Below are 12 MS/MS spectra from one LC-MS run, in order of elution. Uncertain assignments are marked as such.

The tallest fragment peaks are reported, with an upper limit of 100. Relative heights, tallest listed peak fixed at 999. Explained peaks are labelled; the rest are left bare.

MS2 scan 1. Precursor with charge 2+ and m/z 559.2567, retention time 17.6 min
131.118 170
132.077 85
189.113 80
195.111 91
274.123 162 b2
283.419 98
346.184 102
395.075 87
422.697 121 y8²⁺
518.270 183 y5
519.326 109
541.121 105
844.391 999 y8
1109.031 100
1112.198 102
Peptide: IC(+57.02)PNDTGGQR
Estimated confidence: low, 60%
Also possible: anything else (low, 40%)

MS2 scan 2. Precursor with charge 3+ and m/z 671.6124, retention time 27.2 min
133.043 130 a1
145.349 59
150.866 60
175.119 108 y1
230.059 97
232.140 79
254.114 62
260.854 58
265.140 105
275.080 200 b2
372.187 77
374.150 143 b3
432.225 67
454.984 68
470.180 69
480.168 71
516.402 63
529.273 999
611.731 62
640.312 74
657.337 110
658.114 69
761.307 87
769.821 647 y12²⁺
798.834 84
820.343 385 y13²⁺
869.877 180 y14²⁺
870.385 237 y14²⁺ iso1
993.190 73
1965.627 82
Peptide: C(+57.02)NVTPC(+57.02)ENTEC(+57.02)RDTTR
Estimated confidence: fairly high, 90%

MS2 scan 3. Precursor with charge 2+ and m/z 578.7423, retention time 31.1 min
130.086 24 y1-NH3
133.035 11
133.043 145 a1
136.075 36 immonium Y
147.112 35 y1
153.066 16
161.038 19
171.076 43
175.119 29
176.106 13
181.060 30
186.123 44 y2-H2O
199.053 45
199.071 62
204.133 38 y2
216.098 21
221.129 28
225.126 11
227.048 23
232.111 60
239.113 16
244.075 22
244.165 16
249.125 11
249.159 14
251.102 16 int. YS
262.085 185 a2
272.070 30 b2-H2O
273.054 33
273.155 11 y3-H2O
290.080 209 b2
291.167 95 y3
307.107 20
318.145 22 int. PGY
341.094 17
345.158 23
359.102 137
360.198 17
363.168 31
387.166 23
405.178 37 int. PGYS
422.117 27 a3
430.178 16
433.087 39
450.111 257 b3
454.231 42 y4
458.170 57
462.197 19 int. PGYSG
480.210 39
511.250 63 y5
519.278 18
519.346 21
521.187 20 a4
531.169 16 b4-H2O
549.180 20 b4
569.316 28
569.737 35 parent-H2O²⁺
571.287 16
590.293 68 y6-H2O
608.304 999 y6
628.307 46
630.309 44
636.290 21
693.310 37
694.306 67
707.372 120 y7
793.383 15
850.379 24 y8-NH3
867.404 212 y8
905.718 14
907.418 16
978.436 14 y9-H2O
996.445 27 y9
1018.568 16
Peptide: C(+57.02)EC(+57.02)VPGYSGK
Estimated confidence: high, 99%

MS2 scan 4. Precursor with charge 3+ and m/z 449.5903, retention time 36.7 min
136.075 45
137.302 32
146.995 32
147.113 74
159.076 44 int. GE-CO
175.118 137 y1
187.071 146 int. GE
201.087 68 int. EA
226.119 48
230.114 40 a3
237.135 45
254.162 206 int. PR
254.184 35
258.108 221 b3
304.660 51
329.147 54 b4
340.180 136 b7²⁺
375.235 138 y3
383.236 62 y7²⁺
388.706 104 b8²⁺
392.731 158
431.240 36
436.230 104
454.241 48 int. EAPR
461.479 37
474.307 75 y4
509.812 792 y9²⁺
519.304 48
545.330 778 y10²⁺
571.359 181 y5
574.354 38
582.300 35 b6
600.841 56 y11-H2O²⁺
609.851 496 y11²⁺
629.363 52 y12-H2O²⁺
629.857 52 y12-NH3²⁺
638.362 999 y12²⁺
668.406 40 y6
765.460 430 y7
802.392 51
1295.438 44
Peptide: AGEAPRPPPVLSR
Estimated confidence: high, 99%

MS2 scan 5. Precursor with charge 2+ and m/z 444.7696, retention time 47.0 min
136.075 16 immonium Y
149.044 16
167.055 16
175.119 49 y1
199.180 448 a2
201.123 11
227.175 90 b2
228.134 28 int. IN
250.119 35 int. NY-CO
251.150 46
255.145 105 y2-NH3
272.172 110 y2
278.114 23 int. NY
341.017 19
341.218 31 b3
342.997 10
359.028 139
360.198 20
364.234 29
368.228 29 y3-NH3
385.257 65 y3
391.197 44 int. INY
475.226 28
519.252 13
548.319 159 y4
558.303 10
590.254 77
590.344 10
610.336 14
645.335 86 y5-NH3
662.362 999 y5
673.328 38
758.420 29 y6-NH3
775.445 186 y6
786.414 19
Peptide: IINYLPR
Estimated confidence: high, 99%

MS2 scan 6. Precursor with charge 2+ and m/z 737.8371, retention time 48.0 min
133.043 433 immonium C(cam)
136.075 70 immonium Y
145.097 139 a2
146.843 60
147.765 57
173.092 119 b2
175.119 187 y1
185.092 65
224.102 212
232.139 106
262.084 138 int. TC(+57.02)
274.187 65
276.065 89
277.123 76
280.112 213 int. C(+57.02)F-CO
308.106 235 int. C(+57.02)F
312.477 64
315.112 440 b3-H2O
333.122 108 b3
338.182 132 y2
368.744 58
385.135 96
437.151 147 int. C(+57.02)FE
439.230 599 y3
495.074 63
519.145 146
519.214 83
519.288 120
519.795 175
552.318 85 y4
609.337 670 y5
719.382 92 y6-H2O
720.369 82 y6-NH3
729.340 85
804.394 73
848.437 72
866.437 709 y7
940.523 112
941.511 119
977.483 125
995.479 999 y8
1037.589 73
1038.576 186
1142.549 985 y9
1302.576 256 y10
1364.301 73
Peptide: ATC(+57.02)FEEQGITYR
Estimated confidence: high, 99%

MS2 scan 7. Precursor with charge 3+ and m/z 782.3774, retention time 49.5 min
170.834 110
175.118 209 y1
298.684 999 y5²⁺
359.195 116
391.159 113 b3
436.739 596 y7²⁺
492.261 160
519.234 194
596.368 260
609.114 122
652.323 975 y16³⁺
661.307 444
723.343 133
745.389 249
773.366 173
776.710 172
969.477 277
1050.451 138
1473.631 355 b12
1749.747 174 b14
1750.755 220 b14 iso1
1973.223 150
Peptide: FQDPQREPTQMDFEPPRAR
Estimated confidence: low, 60%
Also possible: anything else (low, 40%)

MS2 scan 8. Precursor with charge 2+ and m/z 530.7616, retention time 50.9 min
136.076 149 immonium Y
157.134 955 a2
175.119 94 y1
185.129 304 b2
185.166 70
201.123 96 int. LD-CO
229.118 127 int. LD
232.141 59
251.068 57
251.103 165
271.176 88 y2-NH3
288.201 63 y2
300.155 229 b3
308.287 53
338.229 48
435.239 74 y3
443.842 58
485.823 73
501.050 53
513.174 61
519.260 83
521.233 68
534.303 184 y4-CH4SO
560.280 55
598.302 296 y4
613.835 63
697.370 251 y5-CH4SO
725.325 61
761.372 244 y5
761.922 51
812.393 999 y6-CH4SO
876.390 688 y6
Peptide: ALDYYM(+15.99)LR
Estimated confidence: high, 99%

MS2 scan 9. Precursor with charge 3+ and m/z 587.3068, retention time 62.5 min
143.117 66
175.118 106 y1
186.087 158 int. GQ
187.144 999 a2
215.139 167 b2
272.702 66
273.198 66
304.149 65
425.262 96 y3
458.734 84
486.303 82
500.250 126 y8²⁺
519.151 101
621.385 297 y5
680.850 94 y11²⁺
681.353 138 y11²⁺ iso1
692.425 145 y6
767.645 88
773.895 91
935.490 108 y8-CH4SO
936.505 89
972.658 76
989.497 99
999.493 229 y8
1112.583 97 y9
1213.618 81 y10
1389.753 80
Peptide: TIGQFTLC(+57.02)M(+15.99)APVHLR
Estimated confidence: high, 99%

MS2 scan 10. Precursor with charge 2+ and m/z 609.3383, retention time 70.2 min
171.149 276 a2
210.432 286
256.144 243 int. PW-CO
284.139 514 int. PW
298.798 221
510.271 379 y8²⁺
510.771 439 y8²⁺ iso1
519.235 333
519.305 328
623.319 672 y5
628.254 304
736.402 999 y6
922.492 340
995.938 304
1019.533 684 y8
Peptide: VVPWIDVYAR
Estimated confidence: fairly high, 90%

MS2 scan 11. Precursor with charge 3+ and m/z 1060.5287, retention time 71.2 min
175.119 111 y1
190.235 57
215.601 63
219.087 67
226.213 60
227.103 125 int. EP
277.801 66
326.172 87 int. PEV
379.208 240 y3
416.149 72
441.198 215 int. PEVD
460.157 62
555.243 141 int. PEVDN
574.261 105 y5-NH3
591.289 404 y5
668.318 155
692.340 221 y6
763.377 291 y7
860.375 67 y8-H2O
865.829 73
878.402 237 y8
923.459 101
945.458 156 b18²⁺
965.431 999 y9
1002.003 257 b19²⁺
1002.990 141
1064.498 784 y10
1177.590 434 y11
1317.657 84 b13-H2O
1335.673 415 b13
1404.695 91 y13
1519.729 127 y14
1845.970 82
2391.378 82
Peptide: TKTISTTATTEAEPEVDNLLVSDATPDGFR
Estimated confidence: fairly high, 90%

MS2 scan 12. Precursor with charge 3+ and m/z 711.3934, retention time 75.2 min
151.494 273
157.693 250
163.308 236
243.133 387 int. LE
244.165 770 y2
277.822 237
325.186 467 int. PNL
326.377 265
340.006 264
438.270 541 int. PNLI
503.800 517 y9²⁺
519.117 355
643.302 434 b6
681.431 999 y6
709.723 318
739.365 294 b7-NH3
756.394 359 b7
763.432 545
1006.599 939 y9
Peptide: ITNEGQILEQPLDPNLIPK
Estimated confidence: fairly high, 90%

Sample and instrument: Species sampled: Mus musculus. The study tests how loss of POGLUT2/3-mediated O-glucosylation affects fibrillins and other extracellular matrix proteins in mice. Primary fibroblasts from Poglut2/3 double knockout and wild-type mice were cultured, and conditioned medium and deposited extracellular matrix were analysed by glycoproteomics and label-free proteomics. The protease used was trypsin. Precursors were fragmented using HCD; instrument: Q Exactive.